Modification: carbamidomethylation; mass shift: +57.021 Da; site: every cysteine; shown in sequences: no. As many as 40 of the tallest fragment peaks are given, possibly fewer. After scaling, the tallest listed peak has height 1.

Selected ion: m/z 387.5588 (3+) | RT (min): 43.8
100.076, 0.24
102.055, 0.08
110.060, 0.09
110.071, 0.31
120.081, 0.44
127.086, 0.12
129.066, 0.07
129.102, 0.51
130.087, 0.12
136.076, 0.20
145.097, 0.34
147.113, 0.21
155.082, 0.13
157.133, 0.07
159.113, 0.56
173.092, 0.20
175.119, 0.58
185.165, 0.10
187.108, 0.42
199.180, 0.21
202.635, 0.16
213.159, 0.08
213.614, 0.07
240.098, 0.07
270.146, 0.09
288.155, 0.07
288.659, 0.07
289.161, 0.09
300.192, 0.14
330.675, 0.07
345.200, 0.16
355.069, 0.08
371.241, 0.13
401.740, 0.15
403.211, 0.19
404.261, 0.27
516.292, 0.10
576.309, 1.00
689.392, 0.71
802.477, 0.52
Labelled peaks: 576.309 is y5; 689.392 is y6; 175.119 is y1; 159.113 is internal SV-CO; 802.477 is y7; 187.108 is internal SV; 145.097 is a2; 404.261 is y3; 173.092 is b2; 345.200 is y6^2; 202.635 is y3^2; 401.740 is y7^2; 300.192 is internal SVL; 155.082 is b2-H2O; 185.165 is internal VL-CO; 270.146 is internal TSV-H2O; 213.159 is internal VL; 288.659 is y5^2; 288.155 is internal TSV
Putative peptide: ATSVLLGDTKR
Confidence: high, 99%
Molecular formula: C49H89N15O17
Mass error: -1.3 ppm
Explained intensity: 62%
Bonds covered: 6 of 10
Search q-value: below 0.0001
From protein: Laminin G domain-containing protein (DPMN_167872, A0A9D4F417)
Residues: 1438-1448
Measured neutral mass: 1159.655 Da
Stretches of unproven order: A1-T2, S3-V4, G7-D8, T9-K10

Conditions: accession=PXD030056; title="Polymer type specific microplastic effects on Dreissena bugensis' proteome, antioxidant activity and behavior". Sample origin: Dreissena rostriformis bugensis. Digestive gland lysed in urea/thiourea/CHAPS buffer, sonicated, reduced, alkylated and trypsin-digested in solution; nano-LC on PepMap C18 (50 cm) with 170 min gradient; Q Exactive HF-X data-dependent acquisition, top 15. Conditions of this sample: material: digestive gland. Digest: trypsin. Tandem mass spectra were obtained on Q Exactive HF-X.